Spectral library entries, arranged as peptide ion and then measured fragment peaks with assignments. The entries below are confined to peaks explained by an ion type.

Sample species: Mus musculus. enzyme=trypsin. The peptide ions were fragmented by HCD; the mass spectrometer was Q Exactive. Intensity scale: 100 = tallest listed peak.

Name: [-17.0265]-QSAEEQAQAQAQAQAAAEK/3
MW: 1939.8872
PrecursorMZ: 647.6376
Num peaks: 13
147.11 97 y1
270.11 31 b3
271.14 51 internal-AQA
328.16 32 internal-QAQ
347.19 40 y3
399.15 51 b4
418.23 45 y4
489.27 46 y5
688.36 91 y7
799.39 32 y8-NH3
816.42 65 y8
887.46 100 y9
1086.55 43 y11
Probability correct: 99%

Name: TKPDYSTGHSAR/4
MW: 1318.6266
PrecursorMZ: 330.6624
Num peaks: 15
110.07 84 Imm-H
136.08 100 Imm-Y
158.09 17 y1-NH3
175.12 94 y1
195.09 13 internal-GH
212.14 12 b2-H2O
213.09 35 internal-PD
230.15 12 b2
235.63 34 y4^2
264.14 20 y5^2
314.66 16 y6^2
333.19 52 y3
358.18 20 y7^2
470.25 17 y4
527.27 38 y5
Probability correct: 98%

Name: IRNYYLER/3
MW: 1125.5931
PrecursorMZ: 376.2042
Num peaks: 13
84.04 6 Imm-E-H2O
86.10 49 Imm-L/I
102.05 8 Imm-E
136.08 100 Imm-Y
158.09 6 y1-NH3
175.12 40 y1
286.15 5 y2-H2O
304.16 10 y2
384.23 11 b3
417.24 29 y3
519.30 11 a4
547.30 13 b4
580.31 5 y4
Probability correct: 99%

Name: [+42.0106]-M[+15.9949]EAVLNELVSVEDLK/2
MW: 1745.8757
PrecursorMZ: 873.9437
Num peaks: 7
190.05 66 b1
319.09 63 b2
390.13 100 b3
489.20 25 b4
504.26 25 y4
690.36 23 y6
1145.60 21 y10
Probability correct: 99%

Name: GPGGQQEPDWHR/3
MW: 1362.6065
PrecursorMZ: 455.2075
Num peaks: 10
102.05 39 Imm-E
110.07 91 Imm-H
127.09 70 a2
155.08 24 b2
175.12 100 y1
312.18 19 y2
380.15 22 b5-NH3
498.26 52 y3
613.28 28 y4
710.34 77 y5
Probability correct: 99%